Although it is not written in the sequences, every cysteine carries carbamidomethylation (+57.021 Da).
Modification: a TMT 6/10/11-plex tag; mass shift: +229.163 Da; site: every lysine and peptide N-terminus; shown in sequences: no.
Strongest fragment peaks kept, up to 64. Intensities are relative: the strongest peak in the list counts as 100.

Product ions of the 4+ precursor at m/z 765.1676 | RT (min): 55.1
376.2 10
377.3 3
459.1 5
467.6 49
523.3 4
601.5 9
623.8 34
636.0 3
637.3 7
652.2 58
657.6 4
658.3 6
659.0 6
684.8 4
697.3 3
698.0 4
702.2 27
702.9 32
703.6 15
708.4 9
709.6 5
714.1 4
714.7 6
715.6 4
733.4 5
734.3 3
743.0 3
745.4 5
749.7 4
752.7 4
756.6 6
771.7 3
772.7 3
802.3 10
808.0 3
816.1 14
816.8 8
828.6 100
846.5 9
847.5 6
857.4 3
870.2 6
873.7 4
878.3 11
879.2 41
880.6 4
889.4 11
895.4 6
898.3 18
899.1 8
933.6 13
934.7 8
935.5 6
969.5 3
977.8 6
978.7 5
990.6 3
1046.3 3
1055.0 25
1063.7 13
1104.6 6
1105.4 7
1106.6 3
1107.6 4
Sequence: M[Oxidation]ENILSGNPLLNLTGPSQPQANFK 99%
Theoretical neutral mass: 3056.6371 Da; Intensity explained: 42%; Cleavages seen: 13 of 23; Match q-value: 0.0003; Taxon: Homo sapiens; Precursor neutral mass: 3056.641 Da
Ion assignments:
y1 +K: 376.2
y2 +F: 523.3
y3 +N: 637.3
y4 +A: 708.4
y9^2+: 623.8
y10^2+ +G: 652.2
y11^2+ +T: 702.2
y13^2+ +NL: 816.1
b4: 733.4
b5 +L: 846.5
b7 +SG: 990.6
b8 +N: 1104.6
b9^2+ +P: 601.5
b14^2+: 878.3
b15-18^2+: 898.3
y6^2+ or b6^2+: 467.6
y6 or b6: 933.6
y4 isotope: 709.6
b5 isotope: 847.5

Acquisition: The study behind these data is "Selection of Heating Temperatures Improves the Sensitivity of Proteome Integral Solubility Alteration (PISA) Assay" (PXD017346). The biological source of the sample is Homo sapiens. Experimental condition: material: cell line lysate. Proteolysis: trypsin. The mass spectrometer used was Orbitrap Fusion, with CID as the fragmentation method. Fragments were measured at unit resolution, so match them within 0.5 m/z.